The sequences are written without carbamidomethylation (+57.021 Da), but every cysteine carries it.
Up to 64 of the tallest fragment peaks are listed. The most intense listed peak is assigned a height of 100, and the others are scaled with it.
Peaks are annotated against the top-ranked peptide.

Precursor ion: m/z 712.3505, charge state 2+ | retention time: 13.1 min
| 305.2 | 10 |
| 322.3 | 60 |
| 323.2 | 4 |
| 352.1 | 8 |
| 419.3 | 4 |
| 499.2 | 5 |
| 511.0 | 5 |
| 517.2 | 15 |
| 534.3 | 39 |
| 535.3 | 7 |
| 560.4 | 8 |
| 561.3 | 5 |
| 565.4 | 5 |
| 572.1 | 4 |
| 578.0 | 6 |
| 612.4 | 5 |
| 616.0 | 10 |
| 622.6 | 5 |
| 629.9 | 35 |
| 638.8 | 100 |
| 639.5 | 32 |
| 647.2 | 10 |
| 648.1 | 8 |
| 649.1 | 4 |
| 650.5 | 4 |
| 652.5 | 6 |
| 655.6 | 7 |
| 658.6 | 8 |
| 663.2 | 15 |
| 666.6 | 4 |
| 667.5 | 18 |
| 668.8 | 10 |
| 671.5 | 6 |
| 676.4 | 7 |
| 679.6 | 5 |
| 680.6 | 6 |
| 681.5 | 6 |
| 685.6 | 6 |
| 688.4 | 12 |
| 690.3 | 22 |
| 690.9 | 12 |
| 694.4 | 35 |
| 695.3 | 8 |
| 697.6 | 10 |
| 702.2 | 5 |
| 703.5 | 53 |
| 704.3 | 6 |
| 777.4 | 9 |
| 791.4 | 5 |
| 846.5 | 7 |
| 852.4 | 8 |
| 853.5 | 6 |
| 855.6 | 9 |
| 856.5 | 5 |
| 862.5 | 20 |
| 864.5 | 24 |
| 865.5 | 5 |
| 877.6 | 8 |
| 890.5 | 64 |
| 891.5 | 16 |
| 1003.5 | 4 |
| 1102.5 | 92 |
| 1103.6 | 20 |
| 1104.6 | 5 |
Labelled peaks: 305.2 is y2-NH3 | 322.3 is y2 | 419.3 is y3-H2O | 511.0 is y9 2+ | 517.2 is y4-NH3 | 534.3 is y4 | 535.3 is y4 isotope | 560.4 is b5 | 629.9 is b12 2+ | 647.2 is b6 | 668.8 is y12 2+ | 690.3 is y6 | 703.5 is parent-H2O 2+ | 777.4 is y7 | 791.4 is b8 | 846.5 is y8-H2O | 862.5 is a9 | 864.5 is y8 | 865.5 is y8 isotope | 890.5 is b9 | 891.5 is b9 isotope | 1003.5 is y9-NH3 | 1102.5 is b11 | 1103.6 is b11 isotope
Putative peptide: STNTRSSGVPDRF - 99%
Modifications: none; Molecular formula: C58H94N20O22; Mass error: +0.9 ppm; Share of listed intensity explained: 56%; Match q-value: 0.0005; Observed mass: 1422.686 Da; Order not shown by the fragments: T2-T4, P10-D11

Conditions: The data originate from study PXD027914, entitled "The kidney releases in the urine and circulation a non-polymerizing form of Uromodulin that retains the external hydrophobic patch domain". Sampled organism(s): Homo sapiens. Sample details: method: Orbitrap Fusion Lumos, chymotrypsin digest, CID. Protease for the digest: chymotrypsin. The technique used to fragment the peptides was CID. Fragment m/z values are accurate only to about 0.5.